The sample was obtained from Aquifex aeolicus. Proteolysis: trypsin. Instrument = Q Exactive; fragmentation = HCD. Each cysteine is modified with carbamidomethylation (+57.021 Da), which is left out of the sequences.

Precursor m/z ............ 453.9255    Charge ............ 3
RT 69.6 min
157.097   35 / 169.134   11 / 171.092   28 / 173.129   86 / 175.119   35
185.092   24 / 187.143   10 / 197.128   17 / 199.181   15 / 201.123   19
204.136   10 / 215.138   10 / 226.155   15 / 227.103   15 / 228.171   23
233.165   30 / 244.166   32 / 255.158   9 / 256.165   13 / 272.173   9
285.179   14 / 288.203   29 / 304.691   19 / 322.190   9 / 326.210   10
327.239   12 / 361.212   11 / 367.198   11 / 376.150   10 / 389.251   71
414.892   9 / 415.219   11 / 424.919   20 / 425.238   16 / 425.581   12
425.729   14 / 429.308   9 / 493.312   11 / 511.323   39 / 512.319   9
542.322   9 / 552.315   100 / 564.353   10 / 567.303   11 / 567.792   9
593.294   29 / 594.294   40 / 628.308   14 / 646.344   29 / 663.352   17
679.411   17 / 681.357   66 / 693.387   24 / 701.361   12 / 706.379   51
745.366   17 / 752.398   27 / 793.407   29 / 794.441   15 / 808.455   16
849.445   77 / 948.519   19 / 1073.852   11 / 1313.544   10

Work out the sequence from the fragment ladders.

Precursor m/z 453.9255 at 3+ works out to 1358.755 Da neutral mass.

y series (read from the C-terminus; start 19.018, water plus a proton):
y1 175.119: +156.101 = R
y2 288.203: +113.084 = L/I
y3 389.251: +101.048 = T
y4 552.315: +163.064 = Y
y5 681.357: +129.042 = E
y6 752.398: +71.041 = A
y7 849.445: +97.047 = P
y8 948.519: +99.074 = V
How far from the last y ion to MH+? 411.24 = a gap, not read here

b ions in order from the N-terminus, measured from a proton (1.007):
b2 185.092: +184.085 = a gap that could be P + S
b? 511.323: +326.231 = a gap, not read here
b? 679.411: +168.088 = a gap that could be A + P
b? 808.455: +129.044 = E

Between the cleavages of b 185.092 and y 948.519, by the precursor mass: 227.16 = a gap that could be A + R, or K + V

The steps fix [184.085 Da][227.16 Da]VPAEYTLR, where a mass stands for residues that they leave open. Leu and Ile weigh the same, so both are written L.

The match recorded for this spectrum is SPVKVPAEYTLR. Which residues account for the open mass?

SP weighs 184.085, for the gap of 184.085.
VK weighs 227.163, for the gap of 227.16.
Peptide mass: 1358.756 Da (calculated).

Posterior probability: 99%
Peak assignments: 175.119 y1, 288.203 y2, 389.251 y3, 552.315 y4, 681.357 y5, 752.398 y6, 849.445 y7, 948.519 y8, 185.092 b2, 511.323 b5, 256.165 b5++, 304.691 b6++, 679.411 b7, 808.455 b8, 663.352 y5-H2O, 493.312 b5-H2O, 157.097 a2, 169.134 int. PV-CO, 187.143 int. TL-CO, 197.128 int. PV, 215.138 int. TL, 228.171 int. VK, 327.239 int. VKV